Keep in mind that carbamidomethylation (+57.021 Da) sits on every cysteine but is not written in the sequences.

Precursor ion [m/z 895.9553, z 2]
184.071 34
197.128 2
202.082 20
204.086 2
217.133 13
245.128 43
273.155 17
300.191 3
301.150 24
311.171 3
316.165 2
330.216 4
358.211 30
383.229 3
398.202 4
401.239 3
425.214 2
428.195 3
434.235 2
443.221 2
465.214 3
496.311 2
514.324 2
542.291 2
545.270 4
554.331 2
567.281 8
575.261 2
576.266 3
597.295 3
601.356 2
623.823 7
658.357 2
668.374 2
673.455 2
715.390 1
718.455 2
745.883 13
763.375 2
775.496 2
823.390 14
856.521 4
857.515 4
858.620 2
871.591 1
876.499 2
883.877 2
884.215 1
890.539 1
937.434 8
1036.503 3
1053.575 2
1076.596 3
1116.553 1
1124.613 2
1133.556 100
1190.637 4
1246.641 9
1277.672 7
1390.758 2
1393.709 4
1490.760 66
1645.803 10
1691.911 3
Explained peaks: [(434.24, "y4"), (597.30, "y5"), (823.39, "y7"), (937.43, "y8"), (1036.50, "y9"), (1133.56, "y10"), (567.28, "y10++"), (1246.64, "y11"), (623.82, "y11++"), (1393.71, "y12"), (1490.76, "y13"), (745.88, "y13++"), (202.08, "b2"), (301.15, "b3"), (398.20, "b4"), (545.27, "b5"), (658.36, "b6"), (184.07, "b2-H2O"), (273.16, "a3"), (197.13, "VP internal"), (217.13, "PF-CO internal"), (245.13, "PF internal"), (311.17, "PVN internal"), (358.21, "PFL internal"), (554.33, "PFLPV internal"), (668.37, "PFLPVN internal")]
Proposed sequence: (carb)-SAVPFLPVNPEYSATR (0.99)
PTMs: carbamylation on the N-terminus | Elemental formula: C81H123N21O25 | Monoisotopic mass: 1789.8999 Da | Matched intensity: 81% | Cleavages seen: 10 of 15 | Residues the ladder does not order: S1-A2, P10-E11, S13-R16

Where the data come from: Species of origin: Homo sapiens. Experimental condition: strain: BT-474; material: cultured breast cancer cells; extract: full proteome, hydrophilic strong anion exchange fractionation; fraction: 6. Cleaved with trypsin. The peptide ions were fragmented by HCD.